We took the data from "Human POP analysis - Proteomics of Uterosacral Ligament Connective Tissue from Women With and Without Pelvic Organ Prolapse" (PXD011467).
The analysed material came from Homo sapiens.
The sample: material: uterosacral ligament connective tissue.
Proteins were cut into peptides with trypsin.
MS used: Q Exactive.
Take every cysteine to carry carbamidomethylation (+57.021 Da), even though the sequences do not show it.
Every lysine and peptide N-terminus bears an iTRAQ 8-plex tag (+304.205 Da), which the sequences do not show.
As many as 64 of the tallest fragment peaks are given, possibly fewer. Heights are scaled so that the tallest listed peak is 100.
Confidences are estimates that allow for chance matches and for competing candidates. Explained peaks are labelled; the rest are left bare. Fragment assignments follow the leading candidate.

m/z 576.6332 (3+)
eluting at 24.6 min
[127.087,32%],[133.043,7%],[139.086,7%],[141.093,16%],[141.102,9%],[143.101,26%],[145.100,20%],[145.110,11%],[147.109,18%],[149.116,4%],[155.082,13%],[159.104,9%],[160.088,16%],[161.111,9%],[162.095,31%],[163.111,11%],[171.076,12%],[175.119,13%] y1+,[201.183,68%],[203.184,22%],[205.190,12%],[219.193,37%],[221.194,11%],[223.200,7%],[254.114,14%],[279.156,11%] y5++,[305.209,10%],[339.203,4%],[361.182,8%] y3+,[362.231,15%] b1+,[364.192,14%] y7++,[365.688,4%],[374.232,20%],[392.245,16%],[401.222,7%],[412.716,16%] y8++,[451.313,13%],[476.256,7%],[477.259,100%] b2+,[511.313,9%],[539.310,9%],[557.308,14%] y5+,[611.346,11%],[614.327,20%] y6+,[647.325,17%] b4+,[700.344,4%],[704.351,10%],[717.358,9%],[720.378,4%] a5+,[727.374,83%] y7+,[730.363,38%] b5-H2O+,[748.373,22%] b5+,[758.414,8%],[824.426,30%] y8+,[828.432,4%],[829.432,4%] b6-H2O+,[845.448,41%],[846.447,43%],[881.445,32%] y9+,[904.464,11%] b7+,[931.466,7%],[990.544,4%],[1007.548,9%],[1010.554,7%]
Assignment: GDP(ox)GTVGPP(ox)GPVGER
Est. probability: 0.75
Alternatives: something else 0.25